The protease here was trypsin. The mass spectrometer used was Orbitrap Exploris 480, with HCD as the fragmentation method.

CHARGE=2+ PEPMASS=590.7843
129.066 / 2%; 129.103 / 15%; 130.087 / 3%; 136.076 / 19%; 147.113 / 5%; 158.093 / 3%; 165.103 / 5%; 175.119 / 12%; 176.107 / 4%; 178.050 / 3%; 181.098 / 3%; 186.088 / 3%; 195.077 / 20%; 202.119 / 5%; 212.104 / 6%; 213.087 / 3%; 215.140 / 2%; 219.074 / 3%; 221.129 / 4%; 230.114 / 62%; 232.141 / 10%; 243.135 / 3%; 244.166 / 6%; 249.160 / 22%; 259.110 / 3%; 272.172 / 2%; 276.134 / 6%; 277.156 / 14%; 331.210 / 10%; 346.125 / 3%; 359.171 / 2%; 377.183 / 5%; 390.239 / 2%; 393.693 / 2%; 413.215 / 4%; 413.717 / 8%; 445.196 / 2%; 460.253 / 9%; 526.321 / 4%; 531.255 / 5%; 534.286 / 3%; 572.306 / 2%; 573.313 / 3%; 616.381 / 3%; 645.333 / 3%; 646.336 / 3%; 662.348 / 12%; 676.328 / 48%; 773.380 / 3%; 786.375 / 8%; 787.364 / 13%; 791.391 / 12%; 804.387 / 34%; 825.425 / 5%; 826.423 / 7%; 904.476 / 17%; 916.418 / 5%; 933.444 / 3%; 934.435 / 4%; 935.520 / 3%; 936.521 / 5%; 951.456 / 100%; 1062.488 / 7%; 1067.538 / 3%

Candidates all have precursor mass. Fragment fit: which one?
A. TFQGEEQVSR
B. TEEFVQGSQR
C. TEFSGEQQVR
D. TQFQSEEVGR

D

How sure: almost certain, 99%
Annotation: 158.093 y1-NH3, 175.119 y1, 202.119 a2, 212.104 b2-H2O, 213.087 b2-NH3, 230.114 b2, 232.141 y2, 276.134 QF internal, 331.210 y3, 346.125 SEE internal, 359.171 b3-H2O, 377.183 b3, 393.693 y7-H2O^2+, 445.196 SEEV internal, 460.253 y4, 531.255 y9-H2O^2+, 676.328 y6, 786.375 y7-H2O, 787.364 y7-NH3, 804.387 y7, 933.444 y8-H2O, 934.435 y8-NH3, 951.456 y8, 1062.488 y9-NH3
Probable second peptide in the scan: LYLEAGGSKDK (2+, m/z 590.82): 147.113 y1, 277.156 b2, 390.239 b3, 534.286 y5, 662.348 y7, 791.391 b8, 904.476 y9, 1067.538 y10